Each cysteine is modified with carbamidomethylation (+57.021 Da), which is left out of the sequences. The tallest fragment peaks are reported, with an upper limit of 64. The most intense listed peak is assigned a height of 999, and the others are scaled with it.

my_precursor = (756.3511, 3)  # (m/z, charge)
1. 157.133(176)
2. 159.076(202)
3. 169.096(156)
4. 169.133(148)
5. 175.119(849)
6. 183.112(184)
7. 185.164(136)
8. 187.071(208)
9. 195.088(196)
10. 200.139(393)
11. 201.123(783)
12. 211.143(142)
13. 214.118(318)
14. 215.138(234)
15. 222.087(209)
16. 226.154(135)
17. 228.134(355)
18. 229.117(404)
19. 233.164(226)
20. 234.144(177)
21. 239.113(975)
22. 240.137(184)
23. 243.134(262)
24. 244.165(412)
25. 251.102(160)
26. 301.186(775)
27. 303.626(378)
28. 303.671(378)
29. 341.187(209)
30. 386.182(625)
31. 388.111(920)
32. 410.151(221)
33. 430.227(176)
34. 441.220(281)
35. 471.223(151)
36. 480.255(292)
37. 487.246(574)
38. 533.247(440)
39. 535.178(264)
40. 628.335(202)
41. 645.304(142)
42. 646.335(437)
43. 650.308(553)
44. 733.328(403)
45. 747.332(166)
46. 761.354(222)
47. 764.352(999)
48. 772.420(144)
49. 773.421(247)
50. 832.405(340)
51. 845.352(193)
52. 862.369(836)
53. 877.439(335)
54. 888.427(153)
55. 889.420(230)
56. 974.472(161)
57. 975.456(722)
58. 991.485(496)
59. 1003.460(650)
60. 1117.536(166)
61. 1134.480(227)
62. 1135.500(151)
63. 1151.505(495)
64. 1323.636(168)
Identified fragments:
- 764.352: y7
- 239.113: b2
- 201.123: internal LN[+0.9840]-CO
- 301.186: y3
- 1003.460: b9
- 386.182: b3
- 487.246: y5
- 650.308: y6
- 991.485: y9
- 1151.505: y10
- 533.247: b4
- 646.335: b5
- 244.165: y2
- 229.117: internal LN[+0.9840]
- 200.139: internal NL-CO
- 228.134: internal NL
- 832.405: b7
- 877.439: y8
- 889.420: b8
- 1134.480: y10-NH3
- 761.354: b6
- 187.071: internal N[+0.9840]A
- 628.335: b5-H2O
- 159.076: internal N[+0.9840]A-CO
- 430.227: y4
- 747.332: y7-NH3
- 974.472: y9-NH3
- 226.154: y2-H2O
Possible peptides:
* THFFLN[+0.9840]AGNLCNLNYGEGPK, almost certain
PTMs: deamidation on N6; Molecular formula: C101H147N27O31S; Monoisotopic mass: 2266.0477 Da; Cleavages seen: 17 of 19; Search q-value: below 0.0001; Protein: Sorting and assembly machinery component 50 homolog (SAMM50, Q9Y512); Protein's organism: Homo sapiens; Order not fixed by the main ion series: T1-H2, P19-K20

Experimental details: Species in the dataset: Caenorhabditis elegans and Homo sapiens. Digestion enzyme: trypsin. Acquired on Q Exactive HF with HCD.